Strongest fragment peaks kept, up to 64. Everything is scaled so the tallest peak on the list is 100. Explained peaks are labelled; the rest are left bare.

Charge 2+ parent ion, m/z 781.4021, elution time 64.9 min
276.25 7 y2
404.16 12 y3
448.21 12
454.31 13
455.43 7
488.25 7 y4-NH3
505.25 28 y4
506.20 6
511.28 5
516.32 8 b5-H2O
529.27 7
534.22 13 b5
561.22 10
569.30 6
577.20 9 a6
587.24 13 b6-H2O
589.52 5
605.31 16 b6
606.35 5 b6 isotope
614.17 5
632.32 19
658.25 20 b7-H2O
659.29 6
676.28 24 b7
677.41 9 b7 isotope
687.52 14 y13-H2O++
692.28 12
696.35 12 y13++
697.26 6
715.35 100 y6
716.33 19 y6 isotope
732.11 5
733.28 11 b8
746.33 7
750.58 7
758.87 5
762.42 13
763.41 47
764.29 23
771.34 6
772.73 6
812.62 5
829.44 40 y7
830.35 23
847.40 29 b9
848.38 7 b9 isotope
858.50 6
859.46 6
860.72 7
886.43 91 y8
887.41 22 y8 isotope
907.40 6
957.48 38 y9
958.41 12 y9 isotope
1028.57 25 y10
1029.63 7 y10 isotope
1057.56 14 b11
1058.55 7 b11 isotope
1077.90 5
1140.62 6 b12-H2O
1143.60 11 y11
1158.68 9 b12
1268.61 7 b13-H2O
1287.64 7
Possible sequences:
1. VAFTDAAGNPLTQTR (99%)
Mods: none | Chemical formula: C67H108N20O23 | Theoretical neutral mass: 1560.7896 Da | Mass error: +0.0 ppm | Share of listed intensity explained: 68% | Bonds covered: 10 of 14 | Taxon: Myxococcus xanthus | Precursor neutral mass: 1560.790 Da

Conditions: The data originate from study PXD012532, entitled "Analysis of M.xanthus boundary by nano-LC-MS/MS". In terms of species, the sample is from Myxococcus xanthus DK 1622. Proteomics of Myxococcus xanthus colony boundaries formed between wild-type DK1622 and the incompatible immunity mutant ΔMXAN_0049 on agar plates. Cells from the boundary zone are compared with cells from non-boundary interaction zones (DK1622 against DK1622 and ΔMXAN_0049 against ΔMXAN_0049), with three biological replicates each. Recorded for this sample: strain: DK1622; material: colony cells from interaction zone; medium: CTT agar (1.5%); pairing: wild type with wild type (non-boundary); genotype: wild type. Digestion enzyme: trypsin. Data were collected with CID fragmentation on LTQ Orbitrap Velos. MS2 resolution: low (0.5 m/z tolerance).